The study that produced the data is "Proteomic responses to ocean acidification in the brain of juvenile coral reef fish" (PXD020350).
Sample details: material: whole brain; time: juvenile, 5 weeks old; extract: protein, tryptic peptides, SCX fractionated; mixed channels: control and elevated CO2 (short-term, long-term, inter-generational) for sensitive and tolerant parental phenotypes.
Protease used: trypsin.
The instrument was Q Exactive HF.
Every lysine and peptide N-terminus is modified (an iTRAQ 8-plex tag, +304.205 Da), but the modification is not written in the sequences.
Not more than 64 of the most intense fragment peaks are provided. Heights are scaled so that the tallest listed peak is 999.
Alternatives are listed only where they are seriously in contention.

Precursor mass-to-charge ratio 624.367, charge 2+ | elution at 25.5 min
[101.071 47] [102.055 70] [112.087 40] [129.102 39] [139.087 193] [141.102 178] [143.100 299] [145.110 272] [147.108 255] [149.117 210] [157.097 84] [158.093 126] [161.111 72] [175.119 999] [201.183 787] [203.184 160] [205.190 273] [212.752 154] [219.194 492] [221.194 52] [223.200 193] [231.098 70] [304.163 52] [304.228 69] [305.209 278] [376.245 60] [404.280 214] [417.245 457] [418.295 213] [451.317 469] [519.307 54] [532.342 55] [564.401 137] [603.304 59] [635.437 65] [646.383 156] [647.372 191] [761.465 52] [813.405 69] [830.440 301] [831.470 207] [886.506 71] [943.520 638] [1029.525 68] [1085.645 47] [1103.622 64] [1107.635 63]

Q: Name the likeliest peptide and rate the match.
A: LNLADIER - 99%

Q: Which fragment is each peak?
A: 175.119 y1, 417.245 y3, 830.440 y7, 418.295 b1, 158.093 y1-NH3, 102.055 Imm-E, 813.405 y7-NH3, 603.304 y5, 532.342 b2, 304.163 y2, 112.087 Imm-R-NH3

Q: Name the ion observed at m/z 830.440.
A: The ion y7 gives the peak at m/z 830.440; it corresponds to the last 7 residues (NLADIER), charge 1+.